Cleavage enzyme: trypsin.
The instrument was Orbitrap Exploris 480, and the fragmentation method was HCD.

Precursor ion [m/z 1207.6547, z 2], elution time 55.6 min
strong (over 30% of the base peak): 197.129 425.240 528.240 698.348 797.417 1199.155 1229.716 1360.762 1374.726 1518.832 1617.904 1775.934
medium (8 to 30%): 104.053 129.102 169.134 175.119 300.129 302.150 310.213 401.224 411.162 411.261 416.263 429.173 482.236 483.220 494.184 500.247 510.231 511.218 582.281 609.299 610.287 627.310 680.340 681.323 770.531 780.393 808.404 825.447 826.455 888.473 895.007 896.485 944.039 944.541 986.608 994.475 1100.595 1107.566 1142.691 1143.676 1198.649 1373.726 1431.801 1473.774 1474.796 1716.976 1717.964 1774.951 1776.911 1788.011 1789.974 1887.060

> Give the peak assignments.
{"imm(M)": 104.053, "y1": 175.119, "GNQ internal": 300.129, "b4-H2O": 411.162, "y4": 416.263, "b4": 429.173, "a5": 500.247, "b5-H2O": 510.231, "b5-NH3": 511.218, "b5": 528.240, "b6-H2O": 609.299, "b6-NH3": 610.287, "b6": 627.310, "b7-H2O": 680.340, "b7-NH3": 681.323, "b7": 698.348, "y7": 770.531, "b8-NH3": 780.393, "b8": 797.417, "b9": 896.485, "y19^2": 944.039, "y19^2 isotope": 944.541, "y9": 986.608, "y11": 1142.691, "precursor-H2O^2": 1198.649, "precursor-NH3^2": 1199.155, "y12": 1229.716, "y13": 1360.762, "y14": 1431.801, "y15": 1518.832, "y16": 1617.904, "y17": 1716.976, "y18": 1788.011, "y19": 1887.060}

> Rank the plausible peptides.
- EGNQVVAVVSAMSGVTDKLIGLAR	99%

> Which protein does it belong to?
Aspartokinase (Amuc_1965, B2UNR2), residues 32 to 55.

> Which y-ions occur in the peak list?
y1, y4, y7, y9, y11, y12, y13, y14, y15, y16, y17, y18 and y19.

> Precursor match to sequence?
The calculated m/z is 1207.6572, so the error is -2.1 ppm.